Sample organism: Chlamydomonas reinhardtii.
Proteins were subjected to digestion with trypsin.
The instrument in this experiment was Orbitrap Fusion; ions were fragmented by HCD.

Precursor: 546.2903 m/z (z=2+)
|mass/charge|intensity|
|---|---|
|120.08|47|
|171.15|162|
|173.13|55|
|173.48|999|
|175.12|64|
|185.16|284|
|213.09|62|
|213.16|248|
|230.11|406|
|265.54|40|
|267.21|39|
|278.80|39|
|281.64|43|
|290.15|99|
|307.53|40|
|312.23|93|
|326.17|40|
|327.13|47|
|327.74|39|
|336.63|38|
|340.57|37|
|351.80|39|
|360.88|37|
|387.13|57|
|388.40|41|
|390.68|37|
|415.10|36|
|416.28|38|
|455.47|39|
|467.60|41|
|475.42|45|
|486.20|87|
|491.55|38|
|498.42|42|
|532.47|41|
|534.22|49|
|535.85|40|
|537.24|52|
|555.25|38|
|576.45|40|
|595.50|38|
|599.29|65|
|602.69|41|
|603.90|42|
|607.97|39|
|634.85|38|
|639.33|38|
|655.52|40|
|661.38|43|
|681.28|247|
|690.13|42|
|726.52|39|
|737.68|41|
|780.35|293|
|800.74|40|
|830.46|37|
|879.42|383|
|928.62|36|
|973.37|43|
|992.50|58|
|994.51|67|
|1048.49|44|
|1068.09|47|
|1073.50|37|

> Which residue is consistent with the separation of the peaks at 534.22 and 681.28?
Here the gap is 147.06, a match for phenylalanine (F) with its residue mass of 147.07.

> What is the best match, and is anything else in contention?
VLVVFEDDR 0.99

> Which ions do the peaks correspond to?
120.08 [imm. F], 175.12 [y1], 185.16 [a2], 213.16 [b2], 290.15 [y2], 312.23 [b3], 390.68 [y6(2+)], 534.22 [y4], 681.28 [y5], 780.35 [y6], 879.42 [y7], 992.50 [y8]

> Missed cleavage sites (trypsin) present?
None were missed.

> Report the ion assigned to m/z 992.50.
m/z 992.50, ion y8, the last 8 residues (LVVFEDDR), charge 1+.

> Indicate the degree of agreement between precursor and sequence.
The expected m/z is 546.2902, making the error +0.2 ppm.

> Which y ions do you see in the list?
y1, y2, y4, y5, y6, y7 and y8.